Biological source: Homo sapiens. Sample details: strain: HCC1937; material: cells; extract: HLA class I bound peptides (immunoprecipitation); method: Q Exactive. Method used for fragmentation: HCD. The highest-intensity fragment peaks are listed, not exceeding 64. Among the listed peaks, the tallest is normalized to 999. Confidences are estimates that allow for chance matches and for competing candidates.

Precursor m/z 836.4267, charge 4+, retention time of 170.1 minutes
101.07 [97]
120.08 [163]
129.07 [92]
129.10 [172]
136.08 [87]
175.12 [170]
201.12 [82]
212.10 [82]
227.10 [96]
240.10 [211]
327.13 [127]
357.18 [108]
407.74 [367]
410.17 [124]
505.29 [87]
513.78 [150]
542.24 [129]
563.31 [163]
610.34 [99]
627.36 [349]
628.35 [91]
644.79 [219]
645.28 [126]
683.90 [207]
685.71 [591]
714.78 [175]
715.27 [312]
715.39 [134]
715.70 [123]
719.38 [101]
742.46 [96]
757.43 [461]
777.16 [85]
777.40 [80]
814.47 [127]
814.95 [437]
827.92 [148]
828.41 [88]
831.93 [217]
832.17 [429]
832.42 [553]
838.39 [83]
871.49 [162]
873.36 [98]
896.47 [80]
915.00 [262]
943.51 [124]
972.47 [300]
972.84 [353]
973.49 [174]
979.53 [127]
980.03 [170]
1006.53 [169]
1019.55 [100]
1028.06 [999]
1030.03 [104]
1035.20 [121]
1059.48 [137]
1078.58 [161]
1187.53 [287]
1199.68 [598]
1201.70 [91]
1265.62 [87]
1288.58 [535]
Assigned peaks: {"y1": 175.12, "y8": 814.47, "y8++": 407.74, "y10++": 513.78, "y11++": 563.31, "y12++": 627.36, "y13++": 683.90, "y14++": 757.43, "y14+++": 505.29, "y15++": 814.95, "y16++": 871.49, "y17++": 915.00, "y17+++": 610.34, "y18++": 979.53, "y19++": 1028.06, "y19+++": 685.71, "y20++": 1078.58, "y20+++": 719.38, "y26+++": 943.51, "y29+++": 1035.20, "b2": 240.10, "b3": 327.13, "b8": 873.36, "b10": 1059.48, "b11": 1187.53, "b12": 1288.58, "b12++": 644.79, "y19-NH3++": 1019.55, "b4-H2O": 410.17, "a2": 212.10, "prec-H2O++++": 831.93, "prec-NH3++++": 832.17, "internal-GA": 129.07, "internal-SL": 201.12, "internal-PE": 227.10, "internal-PESLD": 542.24, "imm. Q": 101.07, "imm. F": 120.08, "prec-NH3++++ isotope": 832.42, "y18++ isotope": 980.03}
Proposed sequence: (-17.03)-QQSTSSDRVSQTPESLDFLKVPDQGAAGVRR (99%)
Molecular formula: C140H228N44O51; Precursor error: +5.3 ppm; Organism: Homo sapiens; Precursor neutral mass: 3341.678 Da; Order taken from the database: Q1-Q2, T4-S5, S6-R8, V9-S10, P22-D23, Q24-R30